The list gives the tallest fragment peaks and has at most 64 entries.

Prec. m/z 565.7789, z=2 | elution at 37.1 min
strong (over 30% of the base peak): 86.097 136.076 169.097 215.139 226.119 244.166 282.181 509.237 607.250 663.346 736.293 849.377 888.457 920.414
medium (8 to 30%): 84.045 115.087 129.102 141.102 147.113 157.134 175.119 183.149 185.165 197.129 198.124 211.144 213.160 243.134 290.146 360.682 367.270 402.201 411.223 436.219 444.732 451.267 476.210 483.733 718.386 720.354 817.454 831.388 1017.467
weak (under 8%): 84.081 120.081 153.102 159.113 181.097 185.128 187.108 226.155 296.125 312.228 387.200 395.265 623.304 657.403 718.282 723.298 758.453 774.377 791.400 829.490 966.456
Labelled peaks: 175.119 = y1 | 290.146 = y2 | 476.210 = y4 | 607.250 = y5 | 736.293 = y6 | 849.377 = y7 | 920.414 = y8 | 1017.467 = y9 | 509.237 = y9++ | 211.144 = b2 | 282.181 = b3 | 395.265 = b4 | 718.282 = y6-H2O | 183.149 = a2 | 367.270 = a4 | 141.102 = int. PA-CO | 157.134 = int. AI-CO | 169.097 = int. PA | 185.128 = int. AI | 411.223 = int. PAIE | 84.045 = Imm-E-H2O | 86.097 = Imm-L/I
Match: LPAIEMGEDR (prob. 99%)
PTMs: none; Precursor mass error: -0.5 ppm; Backbone bonds with an ion: 8 of 9; Source protein: Carbamoyl phosphate synthase large chain (carB, Q55756); Organism: Synechocystis sp.; Measured neutral mass: 1129.543 Da
Likely interfering peptide: EIPQPDYLR [z=2] - 243.134 = b2 | 451.267 = y3 | 663.346 = y5 | 791.400 = y6 | 888.457 = y7

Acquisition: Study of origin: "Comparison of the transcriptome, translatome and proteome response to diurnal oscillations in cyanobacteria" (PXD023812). Sample: Synechocystis sp. PCC 6803 substr. GT-I. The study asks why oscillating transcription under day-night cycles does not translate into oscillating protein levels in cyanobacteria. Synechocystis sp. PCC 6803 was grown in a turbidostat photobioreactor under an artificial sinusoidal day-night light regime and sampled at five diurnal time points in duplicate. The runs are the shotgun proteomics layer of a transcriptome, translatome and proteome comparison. Digest: trypsin. Instrument: Q Exactive HF (fragmentation by HCD).